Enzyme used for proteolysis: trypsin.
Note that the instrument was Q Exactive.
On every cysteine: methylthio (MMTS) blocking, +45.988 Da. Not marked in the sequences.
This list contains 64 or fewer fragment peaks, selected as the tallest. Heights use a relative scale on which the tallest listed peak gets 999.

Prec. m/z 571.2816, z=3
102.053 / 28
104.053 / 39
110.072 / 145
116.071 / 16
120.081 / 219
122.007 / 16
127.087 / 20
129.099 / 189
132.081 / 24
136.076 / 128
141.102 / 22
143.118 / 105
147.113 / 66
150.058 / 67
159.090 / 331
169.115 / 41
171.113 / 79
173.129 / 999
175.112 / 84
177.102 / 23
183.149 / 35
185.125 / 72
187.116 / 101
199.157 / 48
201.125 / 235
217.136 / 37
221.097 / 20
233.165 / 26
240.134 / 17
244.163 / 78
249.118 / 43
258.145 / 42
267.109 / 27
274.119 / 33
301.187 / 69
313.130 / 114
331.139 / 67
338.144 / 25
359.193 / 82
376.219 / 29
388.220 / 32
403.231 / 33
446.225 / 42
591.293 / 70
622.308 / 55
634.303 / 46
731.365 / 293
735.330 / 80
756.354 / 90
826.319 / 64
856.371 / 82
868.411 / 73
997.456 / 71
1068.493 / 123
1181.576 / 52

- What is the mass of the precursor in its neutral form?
  (m/z − 1.00728) × 3 = 1710.823 Da.

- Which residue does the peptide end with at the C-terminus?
  K (lysine).

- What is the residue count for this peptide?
  Residues: 16.

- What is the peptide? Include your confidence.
  #1 SLGSWLAEHPACLGPK (almost certain)

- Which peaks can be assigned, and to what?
  y1 147.113, y2 244.163, y3 301.187, y6 634.303, y7 731.365, y8 868.411, y9 997.456, y10 1068.493, y11 1181.576, y11²⁺ 591.293, y14²⁺ 756.354, b2 201.125, b3 258.145, b3-H2O 240.134, a2 173.129, internal LG-CO 143.118, internal LG 171.113, internal EH 267.109, internal SW 274.119, internal GSW-H2O 313.130, internal GSW 331.139, internal AEH 338.144, immonium E 102.053, immonium H 110.072, immonium W 159.090

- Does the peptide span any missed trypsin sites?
  Missed sites: 0.

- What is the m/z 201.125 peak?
  mz=201.125; ion=b2; description=the first 2 residues (SL), charge 1+